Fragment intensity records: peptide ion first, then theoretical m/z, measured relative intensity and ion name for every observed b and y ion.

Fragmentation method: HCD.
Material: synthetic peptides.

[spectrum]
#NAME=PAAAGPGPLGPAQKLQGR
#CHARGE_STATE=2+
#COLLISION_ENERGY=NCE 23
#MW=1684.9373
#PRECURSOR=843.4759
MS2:
175.119 = 6 "y1"
232.140 = 12 "y2"
240.134 = 7 "b3"
311.171 = 12 "b4"
360.199 = 9 "y3"
368.193 = 27 "b5"
473.283 = 7 "y4"
522.267 = 9 "b7"
659.883 = 83 "y13²⁺"
688.394 = 100 "y14²⁺"
723.912 = 49 "y15²⁺"
732.404 = 19 "b9"
759.431 = 57 "y16²⁺"
794.950 = 9 "y17²⁺"
897.526 = 17 "y8"
954.548 = 36 "y9"
1164.685 = 19 "y11"
1318.759 = 42 "y13"
1375.781 = 9 "y14"

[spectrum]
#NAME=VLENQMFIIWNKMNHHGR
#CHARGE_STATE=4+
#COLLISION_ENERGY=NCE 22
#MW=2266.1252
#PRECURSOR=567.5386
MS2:
213.160 = 22 "b2"
342.202 = 3 "b3"
369.199 = 1 "y3"
393.858 = 2 "y9³⁺"
431.552 = 4 "y10³⁺"
440.222 = 1 "y7²⁺"
469.247 = 3 "y11³⁺"
497.243 = 3 "y8²⁺"
518.270 = 3 "y12³⁺"
561.950 = 6 "y13³⁺"
584.304 = 4 "b5"
590.283 = 19 "y9²⁺"
604.636 = 4 "y14³⁺"
642.651 = 21 "y15³⁺"
646.825 = 20 "y10²⁺"
685.665 = 100 "y16³⁺"
703.367 = 16 "y11²⁺"
715.344 = 5 "b6"
723.360 = 38 "y17³⁺"
776.901 = 14 "y12²⁺"
842.422 = 8 "y13²⁺"
862.413 = 3 "b7"
906.451 = 5 "y14²⁺"
963.472 = 3 "y15²⁺"
975.497 = 2 "b8"

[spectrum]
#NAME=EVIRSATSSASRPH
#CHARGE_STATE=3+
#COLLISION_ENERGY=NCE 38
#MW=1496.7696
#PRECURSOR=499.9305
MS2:
156.077 = 63 "y1"
229.118 = 9 "b2"
248.635 = 2 "y4²⁺"
253.130 = 37 "y2"
284.154 = 8 "y5²⁺"
327.670 = 15 "y6²⁺"
371.186 = 5 "y7²⁺"
409.231 = 6 "y3"
496.263 = 76 "y4"
498.303 = 5 "b4"
567.300 = 100 "y5"
578.794 = 9 "y11²⁺"
585.336 = 7 "b5"
623.331 = 3 "b12²⁺"
635.337 = 51 "y12²⁺"
654.332 = 67 "y6"
656.373 = 20 "b6"
671.857 = 5 "b13²⁺"
684.871 = 14 "y13²⁺"
741.364 = 48 "y7"
757.420 = 15 "b7"
842.411 = 12 "y8"
844.452 = 7 "b8"
931.484 = 4 "b9"
1000.481 = 4 "y10"

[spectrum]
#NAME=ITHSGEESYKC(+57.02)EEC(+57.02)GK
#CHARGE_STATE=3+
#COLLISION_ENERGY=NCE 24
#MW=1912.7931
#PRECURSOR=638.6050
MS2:
147.113 = 5 "y1"
204.134 = 3 "y2"
215.139 = 26 "b2"
352.198 = 18 "b3"
364.165 = 8 "y3"
391.644 = 10 "y6²⁺"
439.230 = 10 "b4"
455.691 = 10 "y7²⁺"
493.208 = 5 "y4"
537.223 = 5 "y8²⁺"
580.739 = 18 "y9²⁺"
622.250 = 5 "y5"
625.294 = 8 "b6"
645.260 = 13 "y10²⁺"
711.304 = 5 "b12²⁺"
738.292 = 36 "y12²⁺"
754.337 = 8 "b7"
775.825 = 8 "b13²⁺"
781.809 = 100 "y13²⁺"
850.338 = 92 "y14²⁺"
855.840 = 3 "b14²⁺"
900.862 = 18 "y15²⁺"
910.376 = 8 "y7"
1004.432 = 5 "b9"